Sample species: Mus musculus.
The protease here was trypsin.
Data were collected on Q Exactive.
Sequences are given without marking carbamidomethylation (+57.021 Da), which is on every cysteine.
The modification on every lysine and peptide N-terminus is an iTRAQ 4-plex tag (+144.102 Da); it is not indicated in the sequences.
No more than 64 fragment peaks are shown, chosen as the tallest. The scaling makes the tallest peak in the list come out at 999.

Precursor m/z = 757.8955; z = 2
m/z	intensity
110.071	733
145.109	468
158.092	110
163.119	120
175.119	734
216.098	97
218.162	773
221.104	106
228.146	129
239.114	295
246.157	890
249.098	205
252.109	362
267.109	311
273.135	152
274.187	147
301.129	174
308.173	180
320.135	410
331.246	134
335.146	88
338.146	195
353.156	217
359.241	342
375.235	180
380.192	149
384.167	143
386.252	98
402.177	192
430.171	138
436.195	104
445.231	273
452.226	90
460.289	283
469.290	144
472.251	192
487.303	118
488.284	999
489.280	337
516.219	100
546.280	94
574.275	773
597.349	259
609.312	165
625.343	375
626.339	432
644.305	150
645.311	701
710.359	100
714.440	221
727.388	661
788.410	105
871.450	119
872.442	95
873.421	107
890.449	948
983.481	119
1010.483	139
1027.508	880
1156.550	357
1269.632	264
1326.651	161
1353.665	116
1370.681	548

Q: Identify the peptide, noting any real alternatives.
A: TLEHYTHNTVR (99%)

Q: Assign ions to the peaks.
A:
110.07: imm(H)
145.11: whole tag
158.09: y1-NH3
175.12: y1
216.10: int. NT
218.16: a1
221.10: int. TH-H2O
239.11: int. TH
246.16: b1
249.10: int. EH-H2O
252.11: int. HN
267.11: int. EH
273.14: int. HY-CO
274.19: y2
301.13: int. HY
331.25: a2
335.15: int. THN-H2O
353.16: int. THN
359.24: b2
375.24: y3
380.19: int. LEH
384.17: int. HYT-H2O
402.18: int. HYT
430.17: int. EHY
445.23: b6²⁺
452.23: int. HNTV
460.29: a3
472.25: y4-NH3
488.28: b3
489.28: y4
516.22: int. YTHN
597.35: a4
609.31: y5-NH3
625.34: b4
626.34: y5
710.36: y6-NH3
727.39: y6
788.41: b5
871.45: b6-H2O
872.44: y7-H2O
873.42: y7-NH3
890.45: y7
1010.48: y8-NH3
1027.51: y8
1156.55: y9
1269.63: y10

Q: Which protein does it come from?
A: Serine/threonine-protein phosphatase 2B catalytic subunit gamma isoform (Ppp3cc, P48455), residues 240 to 250.

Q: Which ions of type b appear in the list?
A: b1, b2, b3, b4, b5 and b6.